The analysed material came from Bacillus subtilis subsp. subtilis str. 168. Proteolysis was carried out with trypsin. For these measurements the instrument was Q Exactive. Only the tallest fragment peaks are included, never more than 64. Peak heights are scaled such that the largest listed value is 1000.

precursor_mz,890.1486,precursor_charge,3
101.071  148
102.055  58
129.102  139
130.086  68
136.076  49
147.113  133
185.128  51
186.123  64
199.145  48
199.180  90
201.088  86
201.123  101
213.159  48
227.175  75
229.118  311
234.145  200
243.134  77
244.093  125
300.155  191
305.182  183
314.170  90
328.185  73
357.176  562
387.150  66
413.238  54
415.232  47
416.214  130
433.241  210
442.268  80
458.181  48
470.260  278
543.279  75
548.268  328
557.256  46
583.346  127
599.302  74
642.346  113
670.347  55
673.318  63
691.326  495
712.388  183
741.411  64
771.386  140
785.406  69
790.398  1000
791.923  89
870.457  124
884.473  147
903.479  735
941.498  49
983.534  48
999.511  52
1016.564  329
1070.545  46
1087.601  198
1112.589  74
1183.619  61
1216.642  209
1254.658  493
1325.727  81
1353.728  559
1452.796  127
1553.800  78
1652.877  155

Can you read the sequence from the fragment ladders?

A neutral mass of 2667.424 Da follows from the precursor at m/z 890.1486 with charge 3+.

Here is the y series, read from the C-terminus and starting from water plus a proton (19.018):
y1 147.113: +128.095 = K
y2 234.145: +87.032 = S
y3 305.182: +71.037 = A
y4 433.241: +128.059 = Q
y5 548.268: +115.027 = D
y6 691.326: +143.058 = E(+14.02)
y7 790.398: +99.072 = V
y8 903.479: +113.081 = L/I
y9 1016.564: +113.085 = L/I
y10 1087.601: +71.037 = A
y11 1216.642: +129.041 = E
Remaining mass between the last y ion and MH+: 1451.79 = a stretch of undetermined residues

b series from the N-terminal end, starting value H+ (1.007):
b2 229.118: +228.111 = a gap that may be D + L/I, or E + V, or M + P (this step gives no order)
b3 357.176: +128.058 = Q
b4 470.260: +113.084 = L/I
b5 583.346: +113.086 = L/I
b6 712.388: +129.042 = E
b? 1254.658: +542.270 = a stretch of undetermined residues
b? 1353.728: +99.070 = V
b? 1452.796: +99.068 = V
b? 1652.877: +200.081 = a gap that may be A + E, or C + P (this step gives no order)

Partial sequence: [228.111]QLLE[542.270]VVEALLVE(+14.02)DQASK. Any L could be I.

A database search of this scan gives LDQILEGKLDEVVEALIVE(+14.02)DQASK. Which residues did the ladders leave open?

228.111: LD, 228.111 by calculation
542.270: GKLDE, 542.270 by calculation
Whole peptide: calculated 2667.422 Da, measured 2667.424.

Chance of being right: 90%
Fragment annotation: Q immonium at 101.071; E immonium at 102.055; y1-H2O+ at 129.102; y1-NH3+ at 130.086; y1+ at 147.113; int(AL) at 185.128; int(GK) at 186.123; int(VV) at 199.145; int(IL-CO) at 199.180; int(EA) at 201.088; a2+ at 201.123; int(IV) at 213.159; int(IL) at 227.175; b2+ at 229.118; y2+ at 234.145; int(LE) at 243.134; int(DQ) at 244.093; int(LEG) at 300.155; y3+ at 305.182; int(EAL) at 314.170; int(EVV) at 328.185; b3+ at 357.176; int(E(+14.02)DQ) at 387.150; int(ILEG) at 413.238; y4-H2O+ at 415.232; y4-NH3+ at 416.214; y4+ at 433.241; a4+ at 442.268; b4+ at 470.260; y5+ at 548.268; b5+ at 583.346; y6-H2O+ at 673.318; y6+ at 691.326; b6+ at 712.388; y7+ at 790.398; p-NH3+++ at 884.473; y8+ at 903.479; y9+ at 1016.564; y10+ at 1087.601; y11+ at 1216.642; b11+ at 1254.658; a12+ at 1325.727; b12+ at 1353.728; b13+ at 1452.796; b15+ at 1652.877